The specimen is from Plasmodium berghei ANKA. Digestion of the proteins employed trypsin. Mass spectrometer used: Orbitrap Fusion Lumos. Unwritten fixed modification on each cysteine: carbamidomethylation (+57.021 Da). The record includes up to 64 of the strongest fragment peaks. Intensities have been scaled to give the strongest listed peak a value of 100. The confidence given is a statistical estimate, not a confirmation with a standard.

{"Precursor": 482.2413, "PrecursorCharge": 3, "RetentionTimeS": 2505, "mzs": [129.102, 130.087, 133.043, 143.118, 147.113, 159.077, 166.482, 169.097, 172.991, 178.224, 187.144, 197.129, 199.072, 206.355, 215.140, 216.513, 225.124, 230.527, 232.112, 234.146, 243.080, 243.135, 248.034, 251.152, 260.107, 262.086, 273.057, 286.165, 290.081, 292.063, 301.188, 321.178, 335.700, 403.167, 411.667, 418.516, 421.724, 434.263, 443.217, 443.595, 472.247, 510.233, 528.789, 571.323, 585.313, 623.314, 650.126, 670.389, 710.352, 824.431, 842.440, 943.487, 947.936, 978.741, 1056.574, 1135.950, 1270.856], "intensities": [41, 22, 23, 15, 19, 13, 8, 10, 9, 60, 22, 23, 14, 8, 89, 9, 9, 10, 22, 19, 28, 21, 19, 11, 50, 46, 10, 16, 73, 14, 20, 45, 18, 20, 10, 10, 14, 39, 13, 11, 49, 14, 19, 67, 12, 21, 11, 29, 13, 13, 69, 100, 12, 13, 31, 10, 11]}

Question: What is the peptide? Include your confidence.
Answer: {"VCELTGDVHLSSK": "very strong"}

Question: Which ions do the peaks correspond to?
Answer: 129.10 is y1-H2O+, 130.09 is y1-NH3+, 133.04 is imm. C(cam), 147.11 is y1+, 159.08 is internal-TG, 187.14 is internal-LT-CO, 197.13 is internal-LT-H2O, 215.14 is internal-LT, 225.12 is internal-EL-H2O, 232.11 is a2+, 234.15 is y2+, 243.14 is internal-EL, 251.15 is internal-HL, 260.11 is b2+, 262.09 is internal-CE-CO, 286.17 is y5++, 290.08 is internal-CE, 321.18 is y3+, 335.70 is y6++, 403.17 is internal-CEL, 421.72 is y8++, 434.26 is y4+, 472.25 is y9++, 528.79 is y10++, 571.32 is y5+, 670.39 is y6+, 824.43 is y8-H2O+, 842.44 is y8+, 943.49 is y9+, 1056.57 is y10+

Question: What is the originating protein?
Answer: Pre-mRNA-splicing helicase BRR2, putative (PBANKA_0522900, A0A509AGZ0), residues 706 to 718.

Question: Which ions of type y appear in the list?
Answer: y1, y2, y3, y4, y5, y6, y8, y9 and y10.